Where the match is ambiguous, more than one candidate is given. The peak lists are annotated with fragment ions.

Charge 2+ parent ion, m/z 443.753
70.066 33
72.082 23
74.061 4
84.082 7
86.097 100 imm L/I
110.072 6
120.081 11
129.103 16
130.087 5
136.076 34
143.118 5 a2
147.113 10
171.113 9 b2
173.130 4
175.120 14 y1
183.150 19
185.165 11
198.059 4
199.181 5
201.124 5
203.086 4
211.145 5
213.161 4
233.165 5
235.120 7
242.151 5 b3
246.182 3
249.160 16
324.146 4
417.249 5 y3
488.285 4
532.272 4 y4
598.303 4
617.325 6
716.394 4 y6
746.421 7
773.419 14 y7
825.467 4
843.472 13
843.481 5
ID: IGALDLER
Confidence in the match: 99%
Other contenders: none
Chemical formula: C38H67N11O13
Monoisotopic mass: 885.4920 Da
Matched intensity: 36%
Cleavages seen: 6 of 7
Taxon: Sordaria macrospora

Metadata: The sample derives from Sordaria macrospora. Conditions of this sample: material: mycelium; medium: Sordaria Westergaard's medium with 50 nM biotin and 40 mg/L arginine; time: 4 days growth; treatment: biotin boost 10 µM, 30 min; extract: biotin affinity purification (Strep-Tactin). The protease used was trypsin. The mass spectrometer used for acquisition was Q Exactive HF. Charge deconvolution was applied to those fragments whose charge was readable.